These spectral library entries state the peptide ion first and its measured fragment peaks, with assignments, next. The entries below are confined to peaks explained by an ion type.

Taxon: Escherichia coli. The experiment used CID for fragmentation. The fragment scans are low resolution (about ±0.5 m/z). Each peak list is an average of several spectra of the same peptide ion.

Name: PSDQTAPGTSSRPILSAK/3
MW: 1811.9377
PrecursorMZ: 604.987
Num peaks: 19
300.30 11 b3
411.20 7 b4-NH3
418.30 15 y4
428.20 11 b4 or b9++
530.30 7 y10++
559.30 9 y11++
582.20 27 b6-H2O
583.10 7 b6-H2O isotope
643.10 84 y13++
684.50 16 y14-H2O++
693.60 88 y14++
745.90 8 b15-H2O++
757.70 53 y15++
798.40 13 b16++
815.10 100 y16++
833.80 6 b17++
855.40 8 b9
858.70 98 y17++
1213.60 15 y12
Probability correct: 0.99

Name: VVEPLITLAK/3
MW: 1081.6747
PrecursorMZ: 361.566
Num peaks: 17
199.10 13 b2
216.70 17 y4++
218.20 8 y2
269.70 16 b5++
273.30 33 y5++
317.30 14 b6-H2O++
326.30 34 b6++
331.40 11 y3
369.40 13 y7-H2O++
376.90 15 b7++
432.30 100 y4
538.30 92 b5
539.40 17 b5 isotope
545.30 39 y5
546.30 10 y5 isotope
651.50 11 b6
652.50 4 b6 isotope
Probability correct: 0.99

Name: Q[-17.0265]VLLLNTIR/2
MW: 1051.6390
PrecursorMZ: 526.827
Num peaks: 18
175.10 5 y1
288.30 7 y2
324.20 15 b3
389.30 14 y3
421.80 14 y7++
437.30 69 b4
438.30 13 b4 isotope
503.20 79 y4
504.30 13 y4 isotope
550.30 45 b5
551.30 11 b5 isotope
616.40 100 y5
617.40 17 y5 isotope
636.40 4 a6
664.50 8 b6
729.50 11 y6
860.50 6 b8-H2O
878.60 5 b8
Probability correct: 0.99

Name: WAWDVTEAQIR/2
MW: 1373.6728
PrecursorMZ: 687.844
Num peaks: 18
258.10 13 b2
288.10 12 y2
416.30 23 y3
444.20 16 b3
487.30 49 y4
488.30 10 y4 isotope
559.30 38 b4
616.30 41 y5
617.20 11 y5 isotope
640.20 11 b5-H2O
717.30 100 y6
718.30 45 y6 isotope
759.20 9 b6
816.50 24 y7
888.20 12 b7
931.30 50 y8
932.40 30 y8 isotope
1117.30 50 y9
Probability correct: 0.99

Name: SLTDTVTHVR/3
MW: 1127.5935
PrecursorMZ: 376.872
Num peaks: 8
173.20 13 a2
201.10 9 b2
356.80 5 y6++
371.00 13 prec-H2O+++
414.40 3 y7++
455.90 7 y8-H2O++
464.80 100 y8++
512.40 5 y4
Probability correct: 0.99

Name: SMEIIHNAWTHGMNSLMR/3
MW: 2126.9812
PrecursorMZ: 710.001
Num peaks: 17
348.20 9 b3
616.80 11 y10++
620.20 10 y5
637.50 45 y16+++
661.10 14 b11++
689.40 16 b12++
751.30 11 y6
778.00 100 y13++
808.20 38 y7
809.20 22 y7 isotope
825.30 14 b7
826.40 9 b7 isotope
834.20 56 y14++
891.00 37 y15++
955.50 49 y16++
977.50 8 b17++
1046.40 10 y9
Probability correct: 0.99